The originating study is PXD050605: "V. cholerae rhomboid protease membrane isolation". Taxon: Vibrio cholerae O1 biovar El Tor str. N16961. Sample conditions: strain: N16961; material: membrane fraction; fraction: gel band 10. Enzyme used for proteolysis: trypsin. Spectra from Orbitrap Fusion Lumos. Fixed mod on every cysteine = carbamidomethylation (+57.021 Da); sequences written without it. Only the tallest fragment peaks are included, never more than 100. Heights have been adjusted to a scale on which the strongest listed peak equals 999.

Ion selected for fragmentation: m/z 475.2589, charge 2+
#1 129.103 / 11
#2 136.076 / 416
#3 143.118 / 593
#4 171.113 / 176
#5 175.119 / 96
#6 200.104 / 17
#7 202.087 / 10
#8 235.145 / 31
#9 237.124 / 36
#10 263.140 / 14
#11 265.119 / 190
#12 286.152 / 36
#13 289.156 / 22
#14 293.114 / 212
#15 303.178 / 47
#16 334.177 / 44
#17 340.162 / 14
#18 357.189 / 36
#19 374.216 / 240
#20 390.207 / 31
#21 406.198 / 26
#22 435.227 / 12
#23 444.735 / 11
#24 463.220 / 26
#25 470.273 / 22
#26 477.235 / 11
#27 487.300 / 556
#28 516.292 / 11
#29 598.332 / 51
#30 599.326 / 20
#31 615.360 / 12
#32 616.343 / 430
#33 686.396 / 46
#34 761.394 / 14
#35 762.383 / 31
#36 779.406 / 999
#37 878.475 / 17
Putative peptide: AVYEIAQR
Match probability: 0.99
Other contenders: none in contention
PTMs: none
Calculated monoisotopic mass: 948.5029 Da
Taxon: Vibrio cholerae
Observed mass: 948.503 Da
Stretches of unproven order: none
Annotated peaks: Imm-Y 136.076, a2+ 143.118, b2+ 171.113, y1+ 175.119, internal AQ 200.104, internal VY-CO 235.145, internal VY 263.140, internal YE-CO 265.119, y2-NH3+ 286.152, internal YE 293.114, y2+ 303.178, b3+ 334.177, y3-NH3+ 357.189, y3+ 374.216, y6++ 390.207, internal YEI 406.198, a4+ 435.227, b4+ 463.220, y4-NH3+ 470.273, internal YEIA 477.235, y4+ 487.300, y5-H2O+ 598.332, y5+ 616.343, y6-H2O+ 761.394, y6-NH3+ 762.383, y6+ 779.406, y7+ 878.475